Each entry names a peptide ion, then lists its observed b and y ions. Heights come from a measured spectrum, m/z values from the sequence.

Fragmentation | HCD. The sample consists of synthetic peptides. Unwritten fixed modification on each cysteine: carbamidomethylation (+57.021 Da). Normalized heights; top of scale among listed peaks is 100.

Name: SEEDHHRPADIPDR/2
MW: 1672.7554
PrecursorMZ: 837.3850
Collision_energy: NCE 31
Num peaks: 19
175.119 50 y1
290.146 1 y2
387.199 11 y3
500.283 100 y4
538.783 2 y9(2+)
587.747 2 b10(2+)
598.210 3 b5
607.313 83 y10(2+)
615.310 1 y5
644.289 1 b11(2+)
664.826 10 y11(2+)
729.348 8 y12(2+)
735.269 3 b6
750.329 3 b13(2+)
783.400 13 y7
891.370 7 b7
1174.487 63 b10
1287.571 3 b11
1499.651 18 b13

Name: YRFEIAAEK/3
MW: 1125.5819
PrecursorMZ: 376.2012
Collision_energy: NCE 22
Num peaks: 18
147.113 15 y1
174.100 2 y3(2+)
209.618 10 y4(2+)
266.160 5 y5(2+)
276.155 12 y2
298.645 20 b4(2+)
320.172 11 b2
347.193 40 y3
355.187 3 b5(2+)
390.706 1 b6(2+)
418.230 97 y4
467.240 9 b3
482.267 7 y8(2+)
531.314 17 y5
596.283 100 b4
660.356 1 y6
709.367 22 b5
780.404 2 b6

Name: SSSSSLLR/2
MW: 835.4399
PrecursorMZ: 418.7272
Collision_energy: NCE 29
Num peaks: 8
175.071 36 b2
175.119 29 y1
288.203 12 y2
401.287 14 y3
488.319 42 y4
575.351 47 y5
662.383 100 y6
749.415 13 y7

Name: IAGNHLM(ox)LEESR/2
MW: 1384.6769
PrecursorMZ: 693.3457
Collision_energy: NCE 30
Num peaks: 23
175.119 19 y1
185.128 19 b2
262.151 63 y2
356.193 4 b4
391.194 30 y3
493.252 48 b5
498.253 4 b9(2+)
515.753 44 y8(2+)
520.236 26 y4
572.774 22 y9(2+)
601.285 81 y10(2+)
606.336 37 b6
633.320 33 y5
636.804 100 y11(2+)
753.371 22 b7
780.356 48 y6
866.455 7 b8
893.440 48 y7
995.498 26 b9
1030.499 30 y8
1124.541 19 b10
1201.563 15 y10
1211.573 7 b11

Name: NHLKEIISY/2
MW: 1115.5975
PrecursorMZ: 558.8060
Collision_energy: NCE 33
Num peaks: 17
182.081 99 y1
247.148 2 b4(2+)
252.109 72 b2
269.113 100 y2
311.669 3 b5(2+)
365.193 43 b3
368.211 17 b6(2+)
424.753 6 b7(2+)
468.269 5 b8(2+)
493.288 8 b4
501.785 7 y8(2+)
622.331 26 b5
735.415 54 b6
752.419 5 y6
848.499 26 b7
865.503 7 y7
935.531 3 b8

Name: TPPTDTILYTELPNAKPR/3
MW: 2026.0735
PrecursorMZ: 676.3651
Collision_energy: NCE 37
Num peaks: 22
175.119 5 y1
199.108 27 b2
272.172 10 y2
296.160 2 b3
341.703 27 y6(2+)
398.245 2 y7(2+)
400.267 2 y3
471.304 7 y4
512.235 5 b5
585.347 16 y5
594.822 2 y10(2+)
651.364 8 y11(2+)
682.399 100 y6
726.367 10 b7
795.484 18 y7
839.451 10 b8
914.994 1 y16(2+)
924.526 20 y8
1002.514 2 b9
1025.574 25 y9
1188.637 29 y10
1301.721 18 y11

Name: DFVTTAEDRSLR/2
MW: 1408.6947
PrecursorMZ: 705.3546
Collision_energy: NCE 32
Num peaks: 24
175.119 25 y1
263.103 46 b2
288.203 3 y2
362.171 13 b3
375.235 8 y3
423.725 2 y7(2+)
463.219 6 b4
474.249 6 y8(2+)
524.773 12 y9(2+)
531.336 26 y4
574.307 10 y10(2+)
635.304 2 b6
646.363 5 y5
647.841 100 y11(2+)
764.346 2 b7
775.406 2 y6
846.443 4 y7
879.373 3 b8
947.490 6 y8
1035.474 3 b9
1048.538 8 y9
1122.506 4 b10
1147.607 2 y10
1235.590 10 b11

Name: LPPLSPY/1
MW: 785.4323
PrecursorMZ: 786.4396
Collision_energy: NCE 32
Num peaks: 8
211.144 48 b2
279.134 31 y2
308.197 45 b3
366.166 21 y3
421.281 18 b4
508.313 47 b5
576.303 11 y5
673.356 100 y6